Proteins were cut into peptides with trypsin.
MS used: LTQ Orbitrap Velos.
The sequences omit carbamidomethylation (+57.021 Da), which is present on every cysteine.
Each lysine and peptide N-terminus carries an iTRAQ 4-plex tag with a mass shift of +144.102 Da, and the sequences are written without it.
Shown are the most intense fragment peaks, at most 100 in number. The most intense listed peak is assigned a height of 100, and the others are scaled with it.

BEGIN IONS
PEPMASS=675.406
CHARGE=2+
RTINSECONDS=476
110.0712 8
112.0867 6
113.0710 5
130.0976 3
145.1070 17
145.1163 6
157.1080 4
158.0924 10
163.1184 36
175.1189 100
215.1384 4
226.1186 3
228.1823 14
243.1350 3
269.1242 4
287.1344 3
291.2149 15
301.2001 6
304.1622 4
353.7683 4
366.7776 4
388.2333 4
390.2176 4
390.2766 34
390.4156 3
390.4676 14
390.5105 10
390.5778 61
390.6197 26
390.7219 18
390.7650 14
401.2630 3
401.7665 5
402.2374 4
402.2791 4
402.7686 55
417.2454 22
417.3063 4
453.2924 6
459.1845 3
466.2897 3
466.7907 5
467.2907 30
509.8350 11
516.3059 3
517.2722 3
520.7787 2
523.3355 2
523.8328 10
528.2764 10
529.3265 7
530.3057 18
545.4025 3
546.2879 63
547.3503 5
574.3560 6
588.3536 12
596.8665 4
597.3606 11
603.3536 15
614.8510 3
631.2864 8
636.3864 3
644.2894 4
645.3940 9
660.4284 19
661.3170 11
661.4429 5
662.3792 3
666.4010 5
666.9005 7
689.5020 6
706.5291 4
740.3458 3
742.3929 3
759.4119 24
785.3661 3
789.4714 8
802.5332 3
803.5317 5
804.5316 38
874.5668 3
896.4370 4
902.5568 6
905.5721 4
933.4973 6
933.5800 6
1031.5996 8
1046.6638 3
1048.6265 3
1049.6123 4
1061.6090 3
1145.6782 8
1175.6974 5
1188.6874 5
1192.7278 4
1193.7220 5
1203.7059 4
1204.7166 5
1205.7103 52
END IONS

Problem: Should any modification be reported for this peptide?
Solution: No modifications to list.

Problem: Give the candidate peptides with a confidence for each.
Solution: KKDELER
Chance of being right: 99%

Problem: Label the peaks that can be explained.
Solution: 175.1189 is y1, 546.2879 is y4, 804.5316 is b3, 467.2907 is b4^2, 417.2454 is y3, 588.3536 is b6^2, 661.3170 is y5, 528.2764 is y4-H2O, 158.0924 is y1-NH3, 523.8328 is b5^2, 666.9005 is precursor-NH3^2, 689.5020 is b2, 112.0867 is immonium R-NH3, 933.5800 is b4, 666.4010 is precursor-H2O^2, 1175.6974 is b6, 644.2894 is y5-NH3, 905.5721 is a4, 417.3063 is b1, 157.1080 is y1-H2O, 304.1622 is y2, 287.1344 is y2-NH3, 517.2722 is KDE internal, 1046.6638 is b5